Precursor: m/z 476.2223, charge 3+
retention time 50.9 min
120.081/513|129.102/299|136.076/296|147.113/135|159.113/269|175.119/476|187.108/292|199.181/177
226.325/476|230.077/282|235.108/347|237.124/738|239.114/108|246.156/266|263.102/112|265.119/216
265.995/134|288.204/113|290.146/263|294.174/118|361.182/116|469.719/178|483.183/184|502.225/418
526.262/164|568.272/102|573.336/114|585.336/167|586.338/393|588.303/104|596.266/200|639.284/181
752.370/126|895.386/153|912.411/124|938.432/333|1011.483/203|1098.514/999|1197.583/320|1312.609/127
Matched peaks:
y(8)	1098.514
y(1)	175.119
y(9)	1197.583
immonium Y	136.076
b(3)	230.077
y(7)	1011.483
y(6)-NH3	895.386
y(10)	1312.609
y(6)	912.411
Peptide: GGDVSVCEWYRR
Probability correct: 0.99
Molecular formula: C61H91N19O19S; Explained intensity: 29%; Cleavages seen: 6 of 11; Neutral mass: 1425.645 Da; Order taken from the database: C7-R11

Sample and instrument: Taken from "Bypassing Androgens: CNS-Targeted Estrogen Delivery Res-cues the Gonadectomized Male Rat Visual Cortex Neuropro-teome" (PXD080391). Origin (species): Rattus norvegicus. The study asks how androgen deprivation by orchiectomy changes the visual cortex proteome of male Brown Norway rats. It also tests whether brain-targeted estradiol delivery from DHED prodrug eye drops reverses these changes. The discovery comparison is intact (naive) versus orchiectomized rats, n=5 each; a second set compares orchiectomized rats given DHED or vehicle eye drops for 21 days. Visual cortex homogenized in 8 M urea, reduced, alkylated, trypsin digested, C18 cleanup; nanoLC on PepMap Neo C18 with Orbitrap Exploris 480, positive mode, DDA (90 min gradient) and DIA (60 min, variable 8 m/z windows). The sample: strain: Brown Norway; material: visual cortex. Enzyme: trypsin. The mass spectrometer was Orbitrap Exploris 480.